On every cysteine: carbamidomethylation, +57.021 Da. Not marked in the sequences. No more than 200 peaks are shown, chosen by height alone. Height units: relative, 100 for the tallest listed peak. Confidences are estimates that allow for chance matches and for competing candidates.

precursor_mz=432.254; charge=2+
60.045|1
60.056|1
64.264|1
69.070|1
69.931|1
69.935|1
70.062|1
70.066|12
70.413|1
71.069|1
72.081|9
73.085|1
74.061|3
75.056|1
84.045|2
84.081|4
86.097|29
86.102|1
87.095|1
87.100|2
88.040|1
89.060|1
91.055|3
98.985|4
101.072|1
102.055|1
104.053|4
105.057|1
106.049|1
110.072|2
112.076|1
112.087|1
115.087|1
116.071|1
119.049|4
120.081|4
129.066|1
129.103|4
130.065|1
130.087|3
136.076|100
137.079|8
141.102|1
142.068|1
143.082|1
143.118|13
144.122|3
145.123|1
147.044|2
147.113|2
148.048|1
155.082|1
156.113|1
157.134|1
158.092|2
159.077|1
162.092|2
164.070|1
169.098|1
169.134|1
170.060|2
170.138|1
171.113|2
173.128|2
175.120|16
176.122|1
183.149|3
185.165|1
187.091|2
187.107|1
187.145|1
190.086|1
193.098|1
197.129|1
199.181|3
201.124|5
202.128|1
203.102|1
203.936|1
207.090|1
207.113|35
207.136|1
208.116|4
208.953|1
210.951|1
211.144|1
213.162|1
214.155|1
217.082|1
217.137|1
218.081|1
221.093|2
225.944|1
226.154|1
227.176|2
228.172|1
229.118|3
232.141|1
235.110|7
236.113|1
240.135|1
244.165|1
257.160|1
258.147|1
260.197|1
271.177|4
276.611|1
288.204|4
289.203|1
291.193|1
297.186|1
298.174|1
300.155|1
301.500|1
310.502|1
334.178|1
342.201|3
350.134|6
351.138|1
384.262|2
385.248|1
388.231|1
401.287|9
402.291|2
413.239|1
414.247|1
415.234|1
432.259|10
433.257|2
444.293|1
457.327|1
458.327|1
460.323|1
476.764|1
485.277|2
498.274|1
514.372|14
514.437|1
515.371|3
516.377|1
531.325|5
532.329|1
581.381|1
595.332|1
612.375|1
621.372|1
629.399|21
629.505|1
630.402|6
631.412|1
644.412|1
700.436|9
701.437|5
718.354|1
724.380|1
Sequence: YADILIR, 0.99
Chemical formula: C40H66N10O11 | Share of listed intensity explained: 63% | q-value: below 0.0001
Ion assignments: immonium L/I = 86.10, immonium L/I 13C = 87.10, immonium D = 88.04, immonium R-17 = 112.09, immonium Y = 136.08, immonium Y 13C = 137.08, y1-17 = 158.09, y1 = 175.12, y1 13C = 176.12, internal IL-28 = 199.18, internal DI-28 = 201.12, internal DI-28 13C = 202.13, a2 = 207.11, a2 13C = 208.12, internal IL = 227.18, internal DI = 229.12, b2 = 235.11, b2 13C = 236.11, y2-17 = 271.18, y2 = 288.20, internal ADI = 300.16, internal DIL = 342.20, b3 = 350.13, b3 13C = 351.14, y3-17 = 384.26, y3 = 401.29, y3 13C = 402.29, internal ADIL = 413.24, y4 = 514.37, y4 13C = 515.37, y4 13C2 = 516.38, y5-17 = 612.38, y5 = 629.40, y5 13C = 630.40, y6 = 700.44, y6 13C = 701.44

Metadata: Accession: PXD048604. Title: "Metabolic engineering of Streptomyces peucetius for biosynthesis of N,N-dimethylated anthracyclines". Biological source: Streptomyces peucetius subsp. caesius. The industrial Streptomyces peucetius strain G001 was engineered with aclarubicin and rhodomycin pathway genes and a dnrS deletion to produce N,N-dimethylated anthracyclines. Label-free quantitative proteomics of the engineered strain MAG304, grown in E1 medium and harvested after 2, 3 or 4 days, was used to check whether the P450 DoxA is abundant enough. The protein sample was treated with trypsin for digestion. Instrument = Q Exactive HF; fragmentation = HCD.